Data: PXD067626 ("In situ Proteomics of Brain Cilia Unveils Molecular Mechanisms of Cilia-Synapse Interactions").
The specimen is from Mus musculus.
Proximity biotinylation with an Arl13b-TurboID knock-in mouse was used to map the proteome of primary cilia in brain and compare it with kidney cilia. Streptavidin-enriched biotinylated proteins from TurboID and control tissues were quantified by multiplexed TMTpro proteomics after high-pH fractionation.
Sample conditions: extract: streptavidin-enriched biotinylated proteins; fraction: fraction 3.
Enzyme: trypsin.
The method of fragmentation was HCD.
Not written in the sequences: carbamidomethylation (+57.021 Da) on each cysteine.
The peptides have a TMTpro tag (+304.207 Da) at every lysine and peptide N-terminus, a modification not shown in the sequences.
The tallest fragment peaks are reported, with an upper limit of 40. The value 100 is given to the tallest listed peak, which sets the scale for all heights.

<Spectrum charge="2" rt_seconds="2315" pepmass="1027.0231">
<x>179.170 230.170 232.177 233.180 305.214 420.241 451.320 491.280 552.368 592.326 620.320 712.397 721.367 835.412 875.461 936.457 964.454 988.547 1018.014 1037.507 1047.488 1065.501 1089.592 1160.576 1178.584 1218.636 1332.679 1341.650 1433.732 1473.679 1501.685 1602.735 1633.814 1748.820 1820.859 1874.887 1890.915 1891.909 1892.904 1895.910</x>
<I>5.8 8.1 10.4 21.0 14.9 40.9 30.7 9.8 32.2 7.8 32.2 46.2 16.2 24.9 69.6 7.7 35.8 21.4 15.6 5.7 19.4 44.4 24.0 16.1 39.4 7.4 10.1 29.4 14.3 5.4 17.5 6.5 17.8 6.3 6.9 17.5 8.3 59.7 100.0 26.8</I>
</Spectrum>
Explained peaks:
ion	m/z
y1	451.320
y2	552.368
y3	712.397
y4	875.461
y5	988.547
y6	1089.592
y7	1218.636
y8	1332.679
y9	1433.732
y11	1633.814
b1	420.241
b2	491.280
b3	620.320
b4	721.367
b5	835.412
b6	964.454
b7	1065.501
b8	1178.584
b9	1341.650
b10	1501.685
b11	1602.735
b7-H2O	1047.488
b8-H2O	1160.576
a3	592.326
a6	936.457
a7	1037.507
a10	1473.679
prec-H2O++	1018.014
intact tag	305.214
Leading candidate: DAETNETIYCTK
Confidence: 0.99
Chemical formula: C75[13C]14H143N17[15N]4O31S; Share of listed intensity explained: 71%; Cleavages seen: 11 of 11; Organism: Mus musculus; Observed mass: 2052.032 Da